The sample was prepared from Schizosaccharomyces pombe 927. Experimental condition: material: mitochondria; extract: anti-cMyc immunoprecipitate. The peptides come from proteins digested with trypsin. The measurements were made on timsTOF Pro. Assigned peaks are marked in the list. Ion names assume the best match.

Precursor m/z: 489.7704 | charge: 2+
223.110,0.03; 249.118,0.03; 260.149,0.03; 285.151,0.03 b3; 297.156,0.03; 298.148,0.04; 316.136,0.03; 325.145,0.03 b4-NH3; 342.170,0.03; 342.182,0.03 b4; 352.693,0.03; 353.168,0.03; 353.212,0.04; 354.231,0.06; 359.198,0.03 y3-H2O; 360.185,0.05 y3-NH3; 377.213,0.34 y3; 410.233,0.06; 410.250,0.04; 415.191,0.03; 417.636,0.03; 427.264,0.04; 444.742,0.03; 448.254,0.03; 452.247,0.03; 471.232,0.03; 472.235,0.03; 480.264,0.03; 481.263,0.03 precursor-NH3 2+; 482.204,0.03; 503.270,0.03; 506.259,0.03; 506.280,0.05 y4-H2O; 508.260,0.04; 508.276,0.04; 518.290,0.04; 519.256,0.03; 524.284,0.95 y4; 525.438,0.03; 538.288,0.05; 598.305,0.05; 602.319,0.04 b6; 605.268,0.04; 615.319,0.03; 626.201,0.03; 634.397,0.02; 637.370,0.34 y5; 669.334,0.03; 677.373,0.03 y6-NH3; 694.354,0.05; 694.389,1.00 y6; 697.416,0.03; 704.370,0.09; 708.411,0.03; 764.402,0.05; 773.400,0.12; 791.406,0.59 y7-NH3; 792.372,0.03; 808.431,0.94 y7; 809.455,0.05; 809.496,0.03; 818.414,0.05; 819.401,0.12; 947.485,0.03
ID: GLNGLFTTR
Match confidence: secure, 99%
Not ruled out: none
Chemical formula: C43H71N13O13
Precursor mass error: -3.2 ppm
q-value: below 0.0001
Precursor neutral mass: 977.526 Da
Order not shown by the fragments: G1-L2, T7-R9